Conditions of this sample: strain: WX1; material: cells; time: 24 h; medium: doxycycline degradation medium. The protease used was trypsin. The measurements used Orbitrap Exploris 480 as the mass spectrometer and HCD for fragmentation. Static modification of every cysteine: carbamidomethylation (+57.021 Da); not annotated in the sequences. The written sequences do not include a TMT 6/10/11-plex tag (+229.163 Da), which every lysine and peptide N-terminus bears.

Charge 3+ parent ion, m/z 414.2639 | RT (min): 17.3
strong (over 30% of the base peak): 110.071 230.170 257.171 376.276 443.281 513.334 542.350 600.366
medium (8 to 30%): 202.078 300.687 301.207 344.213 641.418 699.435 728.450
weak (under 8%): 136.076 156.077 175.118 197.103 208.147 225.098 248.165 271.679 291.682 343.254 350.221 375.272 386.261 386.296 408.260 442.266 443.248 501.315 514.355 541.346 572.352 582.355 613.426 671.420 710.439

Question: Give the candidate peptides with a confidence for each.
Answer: {"NVVVSHK": "firm, 99%"}

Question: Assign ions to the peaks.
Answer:
110.07  immonium H
197.10  SH-CO internal
225.10  SH internal
230.17  cleaved tag
257.17  y2++
291.68  y3-H2O++
300.69  y3++
344.21  b1
350.22  y4++
376.28  y1
408.26  precursor-H2O+++
443.28  b2
513.33  y2
514.36  a3
542.35  b3
582.36  y3-H2O
600.37  y3
613.43  a4
641.42  b4
699.44  y4
710.44  b5-H2O
728.45  b5